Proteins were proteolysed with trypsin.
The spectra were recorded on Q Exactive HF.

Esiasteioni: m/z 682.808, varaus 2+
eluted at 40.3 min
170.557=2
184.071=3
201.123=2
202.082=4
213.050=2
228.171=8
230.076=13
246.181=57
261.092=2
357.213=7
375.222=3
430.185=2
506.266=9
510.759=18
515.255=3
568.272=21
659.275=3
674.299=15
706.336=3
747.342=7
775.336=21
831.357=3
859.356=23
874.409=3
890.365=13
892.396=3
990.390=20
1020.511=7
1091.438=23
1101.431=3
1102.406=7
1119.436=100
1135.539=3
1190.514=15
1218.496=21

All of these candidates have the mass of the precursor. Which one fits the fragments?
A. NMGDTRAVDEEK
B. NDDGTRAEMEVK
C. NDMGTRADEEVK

Result: B, NDDGTRAEMEVK.

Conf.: secure, 99%
Fragment matches: y2 (246.181), y3 (375.222), y4 (506.266), y6 (706.336), y9 (1020.511), y9++ (510.759), y10 (1135.539), y10++ (568.272), b2 (230.076), b6 (659.275), b8 (859.356), b9 (990.390), b10 (1119.436), b11 (1218.496), y2-H2O (228.171), y3-H2O (357.213), b2-NH3 (213.050), b10-H2O (1101.431), b10-NH3 (1102.406), a2 (202.082), a8 (831.357), a10 (1091.438), a11 (1190.514), p-NH3++ (674.299), internal-EM (261.092)